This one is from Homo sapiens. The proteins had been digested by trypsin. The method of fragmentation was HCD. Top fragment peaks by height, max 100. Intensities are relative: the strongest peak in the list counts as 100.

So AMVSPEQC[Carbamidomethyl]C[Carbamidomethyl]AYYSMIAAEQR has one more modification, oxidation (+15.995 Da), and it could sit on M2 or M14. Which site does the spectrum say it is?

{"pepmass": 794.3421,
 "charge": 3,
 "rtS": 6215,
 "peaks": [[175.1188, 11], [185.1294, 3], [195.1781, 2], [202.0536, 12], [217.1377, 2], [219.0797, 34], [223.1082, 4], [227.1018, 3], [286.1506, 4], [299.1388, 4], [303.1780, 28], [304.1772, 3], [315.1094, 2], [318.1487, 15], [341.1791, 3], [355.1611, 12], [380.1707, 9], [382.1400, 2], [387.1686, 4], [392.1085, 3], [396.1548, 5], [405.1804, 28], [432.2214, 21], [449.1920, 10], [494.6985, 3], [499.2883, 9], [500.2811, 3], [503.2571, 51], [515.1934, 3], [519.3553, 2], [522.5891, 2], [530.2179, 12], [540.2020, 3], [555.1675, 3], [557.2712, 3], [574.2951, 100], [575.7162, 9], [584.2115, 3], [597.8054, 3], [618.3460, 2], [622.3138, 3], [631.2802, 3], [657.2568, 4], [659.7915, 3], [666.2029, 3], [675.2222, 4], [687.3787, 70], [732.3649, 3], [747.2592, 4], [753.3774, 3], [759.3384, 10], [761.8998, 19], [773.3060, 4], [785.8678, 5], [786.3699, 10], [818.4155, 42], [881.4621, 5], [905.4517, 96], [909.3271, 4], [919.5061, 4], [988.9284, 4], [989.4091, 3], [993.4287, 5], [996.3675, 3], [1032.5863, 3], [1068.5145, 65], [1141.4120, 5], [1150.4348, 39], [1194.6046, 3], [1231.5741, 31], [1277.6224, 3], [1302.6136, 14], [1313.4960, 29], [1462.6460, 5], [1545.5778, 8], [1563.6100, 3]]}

Site assignment: M2 (AM[Oxidation]VSPEQC[Carbamidomethyl]C[Carbamidomethyl]AYYSMIAAEQR). The assignment to M2 agrees with y7 at 818.4155, y8 at 905.4517 and y9 at 1068.5145, while the assignment to M14 does not.

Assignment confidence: very high, 99%
Fragment annotation: 175.1188 = y1; 185.1294 = internal IA; 219.0797 = b2; 227.1018 = internal PE; 286.1506 = y2-NH3; 303.1780 = y2; 318.1487 = b3; 341.1791 = b4-CH4SO; 355.1611 = internal PEQ; 387.1686 = b4-H2O; 392.1085 = internal C[Carbamidomethyl]C[Carbamidomethyl]A; 405.1804 = b4; 432.2214 = y3; 503.2571 = y4; 515.1934 = internal PEQC[Carbamidomethyl]; 555.1675 = internal C[Carbamidomethyl]C[Carbamidomethyl]AY; 557.2712 = y5-NH3; 574.2951 = y5; 631.2802 = b6; 675.2222 = internal PEQC[Carbamidomethyl]C[Carbamidomethyl]; 687.3787 = y6; 759.3384 = b7; 818.4155 = y7; 905.4517 = y8; 988.9284 = y16++; 1068.5145 = y9; 1150.4348 = b10; 1231.5741 = y10; 1302.6136 = y11; 1313.4960 = b11; 1462.6460 = y12; 1545.5778 = b13-H2O